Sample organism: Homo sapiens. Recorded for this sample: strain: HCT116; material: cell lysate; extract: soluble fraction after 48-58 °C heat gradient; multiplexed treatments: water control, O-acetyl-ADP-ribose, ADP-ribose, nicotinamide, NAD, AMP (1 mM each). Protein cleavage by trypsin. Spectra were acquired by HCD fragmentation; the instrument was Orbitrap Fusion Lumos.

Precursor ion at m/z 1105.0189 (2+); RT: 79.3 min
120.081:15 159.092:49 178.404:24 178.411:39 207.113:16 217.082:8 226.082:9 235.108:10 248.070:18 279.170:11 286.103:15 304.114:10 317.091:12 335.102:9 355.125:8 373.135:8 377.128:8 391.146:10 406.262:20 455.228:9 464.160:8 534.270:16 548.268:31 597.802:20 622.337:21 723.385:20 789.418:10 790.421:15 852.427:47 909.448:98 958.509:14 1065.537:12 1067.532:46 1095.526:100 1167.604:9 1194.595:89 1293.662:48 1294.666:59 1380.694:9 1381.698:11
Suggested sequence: (tmtpro)-TSETEGWVVSSESC(cam)SFL
Estimated confidence: 0.99
Runners-up: n/a
Mods: a TMTpro tag on the N-terminus and carbamidomethylation on C14
Formula: C89[13C]7H146N20[15N]2O35S
Theoretical neutral mass: 2208.0217 Da
Error: +0.7 ppm
Cleavages seen: 10 of 16
Neutral mass: 2208.023 Da
Annotated peaks:
120.081 15 imm F
159.092 49 imm W
178.404 24 ?
178.411 39 ?
207.113 16 SF-CO internal
217.082 8 SE internal
226.082 9 ?
235.108 10 SF internal
248.070 18 SC(cam) internal
279.170 11 y2
286.103 15 SSE-H2O internal
304.114 10 SSE internal
317.091 12 SC(cam)S-H2O internal
335.102 9 SC(cam)S internal
355.125 8 ?
373.135 8 ?
377.128 8 ?
391.146 10 SSES internal
406.262 20 b1
455.228 9 ?
464.160 8 ?
534.270 16 ?
548.268 31 ?
597.802 20 ?
622.337 21 b3
723.385 20 b4
789.418 10 ?
790.421 15 ?
852.427 47 b5
909.448 98 b6
958.509 14 ?
1065.537 12 ?
1067.532 46 a7
1095.526 100 b7
1167.604 9 ?
1194.595 89 b8
1293.662 48 b9
1294.666 59 b9 iso1
1380.694 9 b10
1381.698 11 b10 iso1